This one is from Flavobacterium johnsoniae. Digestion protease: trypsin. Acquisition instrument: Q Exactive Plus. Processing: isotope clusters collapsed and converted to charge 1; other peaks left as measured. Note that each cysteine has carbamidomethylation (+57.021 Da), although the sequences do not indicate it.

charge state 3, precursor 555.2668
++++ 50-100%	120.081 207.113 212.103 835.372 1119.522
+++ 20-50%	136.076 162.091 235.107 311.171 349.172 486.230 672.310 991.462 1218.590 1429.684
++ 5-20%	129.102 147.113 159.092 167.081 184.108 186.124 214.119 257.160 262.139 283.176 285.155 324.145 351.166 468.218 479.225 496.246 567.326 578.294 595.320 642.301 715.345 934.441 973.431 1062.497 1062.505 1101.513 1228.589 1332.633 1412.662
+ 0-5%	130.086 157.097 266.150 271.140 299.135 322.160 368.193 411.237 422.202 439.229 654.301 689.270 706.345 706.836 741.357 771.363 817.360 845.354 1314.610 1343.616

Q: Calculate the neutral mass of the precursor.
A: Neutral mass = 3 × (m/z − 1.00728) = 1662.779 Da.

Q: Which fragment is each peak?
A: {"147.113": "y1+ +K", "262.139": "y2+ +D", "349.172": "y3+ +S", "486.230": "y4+ +H", "672.310": "y5+ +W", "835.372": "y6+ +Y", "934.441": "y7+ +V", "991.462": "y8+ +G", "1062.497": "y9+ +A", "1119.522": "y10+ +G", "1218.590": "y11+ +V", "1332.633": "y12+ +N", "1429.684": "y13+ +P", "715.345": "y13++", "235.107": "b2+ +FS", "129.102": "y1-H2O+", "130.086": "y1-NH3+", "468.218": "y4-H2O+", "654.301": "y5-H2O+", "817.360": "y6-H2O+", "1101.513": "y10-H2O+", "1314.610": "y12-H2O+", "1412.662": "y13-NH3+", "706.345": "y13-H2O++", "706.836": "y13-NH3++", "207.113": "a2+", "157.097": "int. VG", "184.108": "int. PN-CO", "186.124": "int. NV-CO", "212.103": "int. PN", "214.119": "int. NV", "271.140": "int. NVG", "285.155": "int. VGAG", "299.135": "int. SPN", "311.171": "int. PNV", "324.145": "int. WH", "368.193": "int. PNVG", "439.229": "int. PNVGA", "120.081": "Imm-F", "136.076": "Imm-Y", "159.092": "Imm-W"}

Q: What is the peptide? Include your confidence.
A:
1. FSPNVGAGVYWHSDK, probability 0.99

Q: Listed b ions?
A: b2.

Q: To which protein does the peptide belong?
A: Type IX secretion system membrane protein, PorP/SprF family (SAMN05444388_1028, A0A1M5IBR8), residues 149 to 163 (shared; other genes: 1).

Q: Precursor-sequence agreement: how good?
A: m/z calculated: 555.2670. Resulting error: -0.3 ppm.